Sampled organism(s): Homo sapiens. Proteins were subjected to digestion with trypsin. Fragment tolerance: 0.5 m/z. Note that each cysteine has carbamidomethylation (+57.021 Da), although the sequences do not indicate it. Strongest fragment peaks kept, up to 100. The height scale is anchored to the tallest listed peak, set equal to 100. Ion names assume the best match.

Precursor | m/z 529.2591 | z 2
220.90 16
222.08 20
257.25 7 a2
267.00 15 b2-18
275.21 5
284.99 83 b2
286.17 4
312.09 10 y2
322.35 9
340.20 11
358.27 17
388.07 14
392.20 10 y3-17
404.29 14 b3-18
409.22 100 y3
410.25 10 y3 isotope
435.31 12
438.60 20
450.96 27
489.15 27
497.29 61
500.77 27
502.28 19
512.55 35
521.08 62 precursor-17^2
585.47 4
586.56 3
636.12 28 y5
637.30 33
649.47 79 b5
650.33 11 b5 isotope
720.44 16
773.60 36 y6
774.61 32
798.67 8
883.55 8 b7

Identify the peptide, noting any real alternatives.
- M[Oxidation]HHNIPHR, 98%

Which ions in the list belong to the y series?
y2, y3, y5 and y6.

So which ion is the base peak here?
The signal at m/z 409.22 corresponds to y3, namely the last 3 residues (PHR), charge 1+.

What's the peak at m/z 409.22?
m/z 409.22 corresponds to y3, i.e. the last 3 residues (PHR), charge 1+.

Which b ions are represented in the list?
b2, b5 and b7.